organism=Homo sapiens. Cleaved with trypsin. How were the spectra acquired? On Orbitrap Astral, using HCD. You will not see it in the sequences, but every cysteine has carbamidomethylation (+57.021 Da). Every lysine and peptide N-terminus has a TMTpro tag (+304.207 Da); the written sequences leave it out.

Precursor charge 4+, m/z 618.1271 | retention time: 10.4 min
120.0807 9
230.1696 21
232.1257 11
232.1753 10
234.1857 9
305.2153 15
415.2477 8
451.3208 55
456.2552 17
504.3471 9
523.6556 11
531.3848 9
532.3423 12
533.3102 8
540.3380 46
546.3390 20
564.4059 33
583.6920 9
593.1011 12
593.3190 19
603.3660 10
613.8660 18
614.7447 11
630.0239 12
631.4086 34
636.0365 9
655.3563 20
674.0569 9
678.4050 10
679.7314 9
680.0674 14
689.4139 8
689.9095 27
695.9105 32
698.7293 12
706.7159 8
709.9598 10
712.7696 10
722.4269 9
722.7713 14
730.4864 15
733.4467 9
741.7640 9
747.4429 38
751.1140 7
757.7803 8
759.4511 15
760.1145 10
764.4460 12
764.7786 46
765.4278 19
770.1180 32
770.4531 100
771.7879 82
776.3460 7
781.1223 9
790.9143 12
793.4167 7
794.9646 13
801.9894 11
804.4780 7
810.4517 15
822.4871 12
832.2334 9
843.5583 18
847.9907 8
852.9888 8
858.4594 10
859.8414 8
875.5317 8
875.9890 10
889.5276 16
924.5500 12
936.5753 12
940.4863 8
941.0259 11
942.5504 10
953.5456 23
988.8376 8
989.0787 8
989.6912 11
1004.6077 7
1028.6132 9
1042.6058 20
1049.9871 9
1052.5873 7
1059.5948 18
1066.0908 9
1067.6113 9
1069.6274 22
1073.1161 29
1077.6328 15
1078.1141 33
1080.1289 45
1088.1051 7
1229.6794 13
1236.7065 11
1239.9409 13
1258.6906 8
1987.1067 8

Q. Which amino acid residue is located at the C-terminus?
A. That is lysine (K).

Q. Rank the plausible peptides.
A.
  KLNDALDRLEELK: 99%

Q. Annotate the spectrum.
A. [(305.22, "whole tag"), (451.32, "y_1"), (540.34, "b_4 2+"), (546.34, "y_6 2+"), (564.41, "y_2"), (613.87, "prec-NH3 4+"), (636.04, "b_11 3+"), (689.91, "b_7 2+"), (695.91, "y_9 2+"), (759.45, "b_8-NH3 2+"), (804.48, "y_4-H2O"), (810.45, "y_11 2+"), (822.49, "y_4"), (953.55, "b_11 2+")]

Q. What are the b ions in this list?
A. b4, b7 and b11.

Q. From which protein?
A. Microtubule-actin cross-linking factor 1, isoforms 6/7 (MACF1, O94854), residues 3136 to 3148.

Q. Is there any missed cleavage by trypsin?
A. 2 found, after K1 and R8.

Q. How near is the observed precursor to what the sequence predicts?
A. The calculated m/z comes out at 618.1269, for an error of +0.4 ppm.